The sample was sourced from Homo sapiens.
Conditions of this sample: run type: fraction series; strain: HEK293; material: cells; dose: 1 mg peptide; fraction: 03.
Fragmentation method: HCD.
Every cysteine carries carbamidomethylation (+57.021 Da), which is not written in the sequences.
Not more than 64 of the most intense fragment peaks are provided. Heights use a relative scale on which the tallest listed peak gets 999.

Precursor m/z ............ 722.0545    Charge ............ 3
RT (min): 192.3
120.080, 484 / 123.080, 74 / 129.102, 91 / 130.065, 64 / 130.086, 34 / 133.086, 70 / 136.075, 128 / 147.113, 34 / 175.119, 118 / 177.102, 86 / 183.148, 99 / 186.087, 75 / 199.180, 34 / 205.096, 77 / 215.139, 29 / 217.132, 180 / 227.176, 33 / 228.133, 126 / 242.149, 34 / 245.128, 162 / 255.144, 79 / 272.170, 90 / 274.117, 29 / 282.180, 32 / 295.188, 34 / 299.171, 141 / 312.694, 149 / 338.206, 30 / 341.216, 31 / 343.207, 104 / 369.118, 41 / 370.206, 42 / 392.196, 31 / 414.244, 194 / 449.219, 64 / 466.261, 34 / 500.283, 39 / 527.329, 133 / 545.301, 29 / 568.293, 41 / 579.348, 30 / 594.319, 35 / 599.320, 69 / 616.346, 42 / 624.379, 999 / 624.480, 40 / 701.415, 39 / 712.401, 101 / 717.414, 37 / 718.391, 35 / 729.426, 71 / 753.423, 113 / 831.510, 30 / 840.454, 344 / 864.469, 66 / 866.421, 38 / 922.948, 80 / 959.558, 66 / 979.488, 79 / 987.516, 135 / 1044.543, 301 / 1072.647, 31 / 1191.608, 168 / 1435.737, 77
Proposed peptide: GFLNLALPFFGFSEPLAAPR (confident, 99%)
Modified residues: none | Elemental formula: C106H154N24O25 | Intensity explained: 74% | From protein: Ubiquitin-like modifier-activating enzyme 1 (UBA1, P22314) | Protein positions: 925-944 | Order taken from the database: G1-F2, L3-L5, P8-F9
Assigned peaks: 120.080 is immonium F | 175.119 is y1 | 177.102 is a2 | 205.096 is b2 | 217.132 is internal-PF-CO | 228.133 is internal-LN | 245.128 is internal-PF | 255.144 is y2-NH3 | 272.170 is y2 | 282.180 is internal-ALP | 299.171 is internal-NLA | 312.694 is y6^2+ | 341.216 is internal-LNL | 343.207 is y3 | 392.196 is internal-PFF | 414.244 is y4 | 449.219 is internal-PFFG | 527.329 is y5 | 545.301 is b5 | 599.320 is b6-NH3 | 616.346 is b6 | 624.379 is y6 | 712.401 is b7-NH3 | 729.426 is b7 | 753.423 is y7 | 840.454 is y8 | 987.516 is y9 | 1044.543 is y10 | 1191.608 is y11 | 1435.737 is y13